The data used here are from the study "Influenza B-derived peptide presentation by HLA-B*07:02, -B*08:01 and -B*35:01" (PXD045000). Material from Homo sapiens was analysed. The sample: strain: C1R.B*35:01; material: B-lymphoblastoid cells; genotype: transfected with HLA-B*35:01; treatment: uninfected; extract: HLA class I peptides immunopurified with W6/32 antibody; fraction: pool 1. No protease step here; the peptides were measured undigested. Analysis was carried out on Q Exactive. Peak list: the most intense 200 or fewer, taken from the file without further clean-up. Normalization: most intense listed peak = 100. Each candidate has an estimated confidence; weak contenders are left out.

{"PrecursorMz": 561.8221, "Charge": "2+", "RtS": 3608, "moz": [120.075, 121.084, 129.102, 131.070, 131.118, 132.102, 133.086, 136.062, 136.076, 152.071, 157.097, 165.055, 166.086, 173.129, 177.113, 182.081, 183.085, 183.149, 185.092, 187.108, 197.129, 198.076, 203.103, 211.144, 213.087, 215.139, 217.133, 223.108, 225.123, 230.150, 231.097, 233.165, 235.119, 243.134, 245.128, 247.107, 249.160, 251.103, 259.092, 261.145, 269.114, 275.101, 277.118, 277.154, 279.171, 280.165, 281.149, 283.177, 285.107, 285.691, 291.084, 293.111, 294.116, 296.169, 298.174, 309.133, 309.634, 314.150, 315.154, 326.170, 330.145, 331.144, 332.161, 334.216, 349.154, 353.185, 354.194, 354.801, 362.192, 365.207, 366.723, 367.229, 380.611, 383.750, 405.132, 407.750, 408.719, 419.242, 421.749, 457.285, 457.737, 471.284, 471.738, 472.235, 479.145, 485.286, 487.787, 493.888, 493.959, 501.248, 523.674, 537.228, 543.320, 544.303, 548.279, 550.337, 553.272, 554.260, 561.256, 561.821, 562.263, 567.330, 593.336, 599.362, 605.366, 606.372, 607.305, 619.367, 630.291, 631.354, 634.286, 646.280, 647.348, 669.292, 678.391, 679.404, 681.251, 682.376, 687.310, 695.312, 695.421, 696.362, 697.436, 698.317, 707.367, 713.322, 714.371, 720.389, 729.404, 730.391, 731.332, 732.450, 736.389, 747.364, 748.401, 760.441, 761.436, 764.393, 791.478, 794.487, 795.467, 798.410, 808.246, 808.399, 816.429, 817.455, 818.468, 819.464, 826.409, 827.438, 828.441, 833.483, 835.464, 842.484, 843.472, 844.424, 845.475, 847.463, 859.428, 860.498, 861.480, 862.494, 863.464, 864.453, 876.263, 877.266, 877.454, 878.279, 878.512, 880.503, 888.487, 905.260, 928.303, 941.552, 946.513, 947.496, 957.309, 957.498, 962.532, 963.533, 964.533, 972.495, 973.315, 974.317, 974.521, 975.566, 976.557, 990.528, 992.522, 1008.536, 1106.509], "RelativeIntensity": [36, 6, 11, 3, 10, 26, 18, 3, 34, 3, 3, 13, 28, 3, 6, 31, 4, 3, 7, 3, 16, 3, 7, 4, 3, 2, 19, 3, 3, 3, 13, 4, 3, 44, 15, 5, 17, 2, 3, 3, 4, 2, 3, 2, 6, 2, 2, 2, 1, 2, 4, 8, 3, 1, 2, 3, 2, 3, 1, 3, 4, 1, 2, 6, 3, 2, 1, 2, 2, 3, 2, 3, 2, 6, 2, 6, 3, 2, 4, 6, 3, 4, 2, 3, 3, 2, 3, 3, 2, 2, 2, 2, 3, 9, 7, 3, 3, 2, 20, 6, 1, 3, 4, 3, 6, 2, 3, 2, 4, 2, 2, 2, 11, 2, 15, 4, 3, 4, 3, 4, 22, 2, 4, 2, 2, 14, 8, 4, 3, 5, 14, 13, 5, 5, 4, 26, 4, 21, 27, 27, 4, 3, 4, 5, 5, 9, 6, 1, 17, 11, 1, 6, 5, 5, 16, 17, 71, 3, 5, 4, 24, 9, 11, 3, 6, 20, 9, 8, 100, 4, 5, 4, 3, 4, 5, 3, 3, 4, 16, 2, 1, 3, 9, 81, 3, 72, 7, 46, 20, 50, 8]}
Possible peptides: {"FPSLQRLVY": "99%"}
Elemental formula: C54H83N13O13 | Monoisotopic mass: 1121.6233 Da | Mass error: +5.6 ppm | Matched intensity: 25% | Backbone bonds with an ion: 8 of 8 | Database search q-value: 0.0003 | Measured neutral mass: 1121.630 Da
Ions assigned: y7 878.512; y8 975.566; Imm-Y 136.076; y1 182.081; y6 791.478; y7-NH3 861.480; int PSLQRL 695.421; a2 217.133; b2 245.128; y5 678.391; p²⁺ 561.821; b7 842.484; b7²⁺ 421.749; y7-H2O 860.498; y1+i 183.085; b8²⁺ 471.284; b8 941.552; b3-H2O 314.150; y4 550.337; b6 729.404; b6²⁺ 365.207; int PSL 298.174; int PSL-H2O 280.165; int SLQR 485.286; y2 281.149; b3 332.161; b3-H2O+i 315.154